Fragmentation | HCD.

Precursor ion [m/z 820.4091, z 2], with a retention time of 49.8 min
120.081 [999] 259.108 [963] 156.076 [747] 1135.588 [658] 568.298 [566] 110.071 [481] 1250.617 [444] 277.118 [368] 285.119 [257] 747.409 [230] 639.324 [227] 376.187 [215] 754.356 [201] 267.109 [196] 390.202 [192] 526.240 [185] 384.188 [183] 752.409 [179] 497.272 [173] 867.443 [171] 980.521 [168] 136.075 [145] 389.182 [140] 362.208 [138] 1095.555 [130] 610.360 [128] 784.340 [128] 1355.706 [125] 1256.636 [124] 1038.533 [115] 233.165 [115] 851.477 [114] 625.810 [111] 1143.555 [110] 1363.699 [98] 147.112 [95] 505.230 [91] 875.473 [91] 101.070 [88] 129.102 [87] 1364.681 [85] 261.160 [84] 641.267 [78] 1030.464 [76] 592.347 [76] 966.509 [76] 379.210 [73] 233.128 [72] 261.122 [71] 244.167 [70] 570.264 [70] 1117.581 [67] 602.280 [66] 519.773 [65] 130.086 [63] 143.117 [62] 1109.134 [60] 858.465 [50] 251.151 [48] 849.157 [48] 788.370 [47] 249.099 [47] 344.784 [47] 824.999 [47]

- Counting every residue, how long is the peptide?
  13 residues in total.

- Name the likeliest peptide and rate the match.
  (+42.01)-SFIDPYQHIIVEH (almost certain, 99%)

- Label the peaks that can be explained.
  y1 156.076; y2 285.119; y3 384.188; y4 497.272; y5 610.360; y6 747.409; y7 875.473; y8 1038.533; y8^2 519.773; y9 1135.588; y9^2 568.298; y10 1250.617; y10^2 625.810; y11 1363.699; b2 277.118; b3 390.202; b4 505.230; b5 602.280; b8 1030.464; b9 1143.555; b10 1256.636; b11 1355.706; y2-18 267.109; y5-18 592.347; y9-18 1117.581; b2-18 259.108; a3 362.208; internal-PY-28 233.128; internal-FI-28 233.165; internal-HI 251.151; internal-PY 261.122; internal-FI 261.160; internal-FID 376.187; internal-QHI 379.210; internal-PYQ 389.182; internal-PYQH 526.240; internal-PYQHI 639.324; internal-PYQHII 752.409; imm. Q 101.070; imm. H 110.071; imm. F 120.081; imm. Y 136.075

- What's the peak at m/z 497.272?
  The signal at m/z 497.272 corresponds to y4, namely the last 4 residues (IVEH), charge 1+.